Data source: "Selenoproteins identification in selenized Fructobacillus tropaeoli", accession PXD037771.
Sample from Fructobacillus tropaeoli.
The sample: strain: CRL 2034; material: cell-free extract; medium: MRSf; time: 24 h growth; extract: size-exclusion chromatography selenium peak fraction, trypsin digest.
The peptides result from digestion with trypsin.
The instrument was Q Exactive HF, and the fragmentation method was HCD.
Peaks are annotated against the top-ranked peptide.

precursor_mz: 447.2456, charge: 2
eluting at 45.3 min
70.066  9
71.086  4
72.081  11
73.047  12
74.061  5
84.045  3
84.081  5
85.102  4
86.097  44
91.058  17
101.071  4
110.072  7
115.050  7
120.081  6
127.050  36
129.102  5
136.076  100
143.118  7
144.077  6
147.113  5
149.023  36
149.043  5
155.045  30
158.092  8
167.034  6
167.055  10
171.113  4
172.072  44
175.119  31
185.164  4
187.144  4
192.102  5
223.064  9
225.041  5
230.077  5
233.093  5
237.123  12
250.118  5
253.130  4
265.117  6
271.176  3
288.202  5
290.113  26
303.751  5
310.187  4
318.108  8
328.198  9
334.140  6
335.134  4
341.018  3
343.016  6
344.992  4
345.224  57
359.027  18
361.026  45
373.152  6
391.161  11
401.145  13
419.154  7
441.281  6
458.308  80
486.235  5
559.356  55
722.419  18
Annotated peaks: imm T = 74.061 | imm L/I = 86.097 | imm Y = 136.076 | internal-LG-CO = 143.118 | a(2) = 144.077 | b(2)-NH3 = 155.045 | y(1)-NH3 = 158.092 | internal-LG = 171.113 | b(2) = 172.072 | y(1) = 175.119 | internal-YT-CO = 237.123 | internal-YT = 265.117 | y(2)-NH3 = 271.176 | y(2) = 288.202 | b(3)-NH3 = 318.108 | y(3)-NH3 = 328.198 | b(3) = 335.134 | y(3) = 345.224 | b(4)-NH3 = 419.154 | y(4)-NH3 = 441.281 | y(4) = 458.308 | y(5) = 559.356 | y(6) = 722.419
Proposed sequence: GNYTLGIR
Match probability: 99%
Alternative assignments: none found
PTMs: none | Chemical formula: C39H64N12O12 | Monoisotopic mass: 892.4767 Da | Cleavages seen: 6 of 7 | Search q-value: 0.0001 | Protein's organism: Fructobacillus tropaeoli | Precursor neutral mass: 892.477 Da